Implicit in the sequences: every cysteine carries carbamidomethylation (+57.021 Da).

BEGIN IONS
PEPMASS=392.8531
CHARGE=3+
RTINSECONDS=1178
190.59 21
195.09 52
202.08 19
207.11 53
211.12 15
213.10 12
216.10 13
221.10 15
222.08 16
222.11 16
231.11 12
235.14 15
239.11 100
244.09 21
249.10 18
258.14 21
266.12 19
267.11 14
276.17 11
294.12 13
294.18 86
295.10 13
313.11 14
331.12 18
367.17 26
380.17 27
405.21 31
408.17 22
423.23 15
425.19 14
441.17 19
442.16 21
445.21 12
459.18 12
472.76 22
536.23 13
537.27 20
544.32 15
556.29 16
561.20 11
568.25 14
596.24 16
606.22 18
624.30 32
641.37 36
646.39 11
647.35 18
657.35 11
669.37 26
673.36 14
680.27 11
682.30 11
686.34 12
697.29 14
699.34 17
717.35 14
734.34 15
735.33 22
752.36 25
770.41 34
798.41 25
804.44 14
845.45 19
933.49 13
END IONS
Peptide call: WTHQSNEFK
Est. probability: 99%
PTMs: none
Molecular formula: C53H73N15O16
Calculated monoisotopic mass: 1175.5360 Da
Mass error: +1.3 ppm
Explained intensity: 27%
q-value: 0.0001
Source protein: Dynein heavy chain, cytoplasmic (LMXM_25_0980, E9AXH6)
Position in protein: 3535-3543
Residues whose order the peaks leave open: W1-T2, S5-N6, F8-K9
Peaks accounted for: 294.18 is y2+ | 624.30 is y5+ | 405.21 is y3-H2O+ | 367.17 is int. THQ | 752.36 is y6+ | 735.33 is y6-NH3+ | 331.12 is int. SNE | 734.34 is y6-H2O+ | 423.23 is y3+ | 425.19 is b3+ | 313.11 is int. SNE-H2O | 536.23 is b4-NH3+ | 213.10 is b3++ | 445.21 is y7++ | 459.18 is int. QSNE | 276.17 is y2-H2O+

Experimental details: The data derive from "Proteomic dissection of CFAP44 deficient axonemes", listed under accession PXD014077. Taxon: Leishmania mexicana MHOM/GT/2001/U1103. Sample details: strain: MHOM/GT/2001/U1103 Cas9 T7; material: flagellar skeletons (axonemes) of promastigotes; genotype: parental (Cas9 T7); extract: detergent- and salt-insoluble flagellar skeleton fraction. The sample was digested using trypsin. These are HCD spectra acquired on Q Exactive.